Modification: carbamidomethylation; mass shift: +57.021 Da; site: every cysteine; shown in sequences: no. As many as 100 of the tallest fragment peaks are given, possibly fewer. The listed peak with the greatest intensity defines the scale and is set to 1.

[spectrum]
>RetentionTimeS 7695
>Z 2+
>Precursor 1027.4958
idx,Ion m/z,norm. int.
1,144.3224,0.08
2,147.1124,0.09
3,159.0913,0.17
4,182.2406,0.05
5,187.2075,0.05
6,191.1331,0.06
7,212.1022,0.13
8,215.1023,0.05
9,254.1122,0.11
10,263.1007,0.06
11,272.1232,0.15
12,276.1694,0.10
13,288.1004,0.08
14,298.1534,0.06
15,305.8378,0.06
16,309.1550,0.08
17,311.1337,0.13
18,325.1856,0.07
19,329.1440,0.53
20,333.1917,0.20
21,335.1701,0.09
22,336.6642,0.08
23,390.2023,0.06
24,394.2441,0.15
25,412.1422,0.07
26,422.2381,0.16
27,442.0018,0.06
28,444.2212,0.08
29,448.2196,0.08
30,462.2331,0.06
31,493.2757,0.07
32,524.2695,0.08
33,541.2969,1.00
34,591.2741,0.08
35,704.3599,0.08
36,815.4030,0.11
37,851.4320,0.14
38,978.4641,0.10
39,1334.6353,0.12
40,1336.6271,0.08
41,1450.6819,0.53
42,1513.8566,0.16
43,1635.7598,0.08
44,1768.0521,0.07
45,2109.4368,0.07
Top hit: (ac)-ATGGFKPNATTDFLEEWK (secure, 99%)
PTMs: acetylation on the N-terminus; Monoisotopic mass: 2052.9793 Da; Precursor error: -1.1 ppm; Explained intensity: 48%; Bonds covered: 11 of 17; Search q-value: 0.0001; Species: Sparus aurata
Peak identities: y1 = 147.1124 | Imm-W = 159.0913 | int PN = 212.1022 | b2 = 215.1023 | b3-H2O = 254.1122 | int DF = 263.1007 | b3 = 272.1232 | int FK = 276.1694 | b4-H2O = 311.1337 | b4 = 329.1440 | y2 = 333.1917 | int FLE = 390.2023 | y3-H2O = 444.2212 | y3 = 462.2331 | y4 = 591.2741 | y5 = 704.3599 | b8 = 815.4030 | y6 = 851.4320 | y12 = 1450.6819

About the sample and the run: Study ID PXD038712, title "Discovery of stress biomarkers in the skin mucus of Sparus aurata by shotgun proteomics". Biological source: Sparus aurata. Digestion: trypsin. Measurements were performed with Q Exactive as the instrument.